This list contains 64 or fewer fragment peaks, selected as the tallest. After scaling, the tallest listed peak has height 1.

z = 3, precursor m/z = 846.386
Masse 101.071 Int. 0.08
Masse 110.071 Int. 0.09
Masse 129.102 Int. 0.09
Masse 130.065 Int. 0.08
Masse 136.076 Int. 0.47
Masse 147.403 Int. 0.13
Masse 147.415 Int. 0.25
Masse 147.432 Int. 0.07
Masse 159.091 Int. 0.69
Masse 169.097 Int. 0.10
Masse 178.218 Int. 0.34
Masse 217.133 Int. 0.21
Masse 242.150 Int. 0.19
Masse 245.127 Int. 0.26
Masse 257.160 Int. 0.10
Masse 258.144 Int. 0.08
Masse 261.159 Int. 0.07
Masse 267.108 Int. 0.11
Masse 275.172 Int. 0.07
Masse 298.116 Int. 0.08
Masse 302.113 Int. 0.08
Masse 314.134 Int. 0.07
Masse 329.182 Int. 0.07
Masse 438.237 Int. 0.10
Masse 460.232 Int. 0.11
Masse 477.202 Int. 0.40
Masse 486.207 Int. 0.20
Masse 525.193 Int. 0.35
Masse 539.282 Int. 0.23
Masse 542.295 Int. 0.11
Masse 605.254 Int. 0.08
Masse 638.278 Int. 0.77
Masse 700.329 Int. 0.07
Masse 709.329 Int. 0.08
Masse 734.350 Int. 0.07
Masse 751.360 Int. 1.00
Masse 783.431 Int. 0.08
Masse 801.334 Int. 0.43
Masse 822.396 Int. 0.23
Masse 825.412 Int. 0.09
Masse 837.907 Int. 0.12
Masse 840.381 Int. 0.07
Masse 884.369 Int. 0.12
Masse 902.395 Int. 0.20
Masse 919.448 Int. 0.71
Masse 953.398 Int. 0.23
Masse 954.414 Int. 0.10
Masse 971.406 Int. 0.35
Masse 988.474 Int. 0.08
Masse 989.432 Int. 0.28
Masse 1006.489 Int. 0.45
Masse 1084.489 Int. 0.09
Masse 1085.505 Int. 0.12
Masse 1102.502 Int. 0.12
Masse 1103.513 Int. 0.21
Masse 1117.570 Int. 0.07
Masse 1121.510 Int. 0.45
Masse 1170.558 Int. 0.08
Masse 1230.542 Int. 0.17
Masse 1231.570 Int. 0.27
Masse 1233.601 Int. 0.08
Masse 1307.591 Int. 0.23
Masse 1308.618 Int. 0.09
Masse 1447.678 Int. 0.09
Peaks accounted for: y2 +QK = 275.172, y3 +Y = 438.237, y4 +T = 539.282, y6 +PD = 751.360, y7 +A = 822.396, y8 +P = 919.448, y8^2 = 460.232, y9 +S = 1006.489, y10 +D = 1121.510, y11 +W = 1307.591, b2 +HE = 267.108, b4 +EE = 525.193, b5 +I = 638.278, b6 +Y = 801.334, b7 +T = 902.395, b8 +S = 989.432, b9 +L = 1102.502, y1-H2O = 129.102, y2-H2O = 257.160, y2-NH3 = 258.144, y9-H2O = 988.474, y10-H2O = 1103.513, y12-H2O^2 = 709.329, b7-H2O = 884.369, b8-H2O = 971.406, b8-H2O^2 = 486.207, b9-H2O = 1084.489, prec-H2O^3 = 840.381, int PA = 169.097, int LQ = 242.150, int WD = 302.113, int PDT = 314.134, int SLQ = 329.182, int PDTY = 477.202, int PDTYQ = 605.254, imm. Q = 101.071, imm. H = 110.071, imm. Y = 136.076, imm. W = 159.091
Peptide: HEEEIYTSLQWDSPAPDTYQK, 0.99
Modified residues: none
Molecular formula: C113H161N27O40
Calculated monoisotopic mass: 2536.1394 Da
Backbone bonds with an ion: 16 of 20
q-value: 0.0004
Neutral mass: 2536.136 Da
Order not shown by the fragments: H1-E2, P16-D17, Q20-K21

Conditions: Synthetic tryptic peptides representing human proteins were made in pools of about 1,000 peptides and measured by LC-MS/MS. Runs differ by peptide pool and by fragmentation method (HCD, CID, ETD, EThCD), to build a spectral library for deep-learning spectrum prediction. Instrument: Orbitrap Fusion ETD; fragmentation: HCD. Origin: chemical peptide synthesis.